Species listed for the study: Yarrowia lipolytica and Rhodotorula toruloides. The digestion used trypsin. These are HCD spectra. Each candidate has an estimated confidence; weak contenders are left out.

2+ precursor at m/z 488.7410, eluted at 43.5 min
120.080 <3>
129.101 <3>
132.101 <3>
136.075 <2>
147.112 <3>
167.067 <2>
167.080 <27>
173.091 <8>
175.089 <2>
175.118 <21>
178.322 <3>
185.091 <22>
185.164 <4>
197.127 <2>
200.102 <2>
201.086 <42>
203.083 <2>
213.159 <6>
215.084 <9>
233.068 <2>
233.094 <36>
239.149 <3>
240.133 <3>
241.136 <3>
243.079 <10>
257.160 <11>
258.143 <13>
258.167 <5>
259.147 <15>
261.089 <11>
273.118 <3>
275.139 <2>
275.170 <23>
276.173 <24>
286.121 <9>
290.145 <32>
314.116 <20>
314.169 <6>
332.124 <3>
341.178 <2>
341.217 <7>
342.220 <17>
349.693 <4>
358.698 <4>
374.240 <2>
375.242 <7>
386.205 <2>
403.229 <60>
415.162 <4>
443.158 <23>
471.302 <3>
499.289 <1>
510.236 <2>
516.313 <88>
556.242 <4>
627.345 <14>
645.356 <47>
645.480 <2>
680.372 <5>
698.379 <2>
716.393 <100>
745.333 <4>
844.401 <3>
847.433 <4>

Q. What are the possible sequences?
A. {"EMAELIDR": "almost certain, 99%"}

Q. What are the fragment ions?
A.
ion	m/z
y6+	716.39
y4+	516.31
y3+	403.23
y5+	645.36
int AE	201.09
a2+	233.09
y2+	290.15
b4-H2O+	443.16
y1+	175.12
b3-H2O+	314.12
y5-H2O+	627.35
b2+	261.09
b2-H2O+	243.08
int AE-CO	173.09
int AEL	314.17
y6++	358.70
y6-H2O++	349.69
y7+	847.43
b5-H2O+	556.24
b3+	332.12
y2-NH3+	273.12
int MA-CO	175.09
y6-H2O+	698.38
int MA	203.08
y3-NH3+	386.21
y4-NH3+	499.29

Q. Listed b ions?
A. b2 and b3.

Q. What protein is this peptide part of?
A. Metalloenzyme, LuxS/M16 peptidase-like protein (FGENESH: predicted gene_8.116, A0A0K3CIU1, Rhodotorula toruloides), residues 478 to 485; it is shared, with other genes numbering 2.

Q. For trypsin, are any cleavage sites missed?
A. No.

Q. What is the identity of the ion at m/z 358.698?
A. Identity of m/z 358.698: y6++ - the last 6 residues (AELIDR), charge 2+.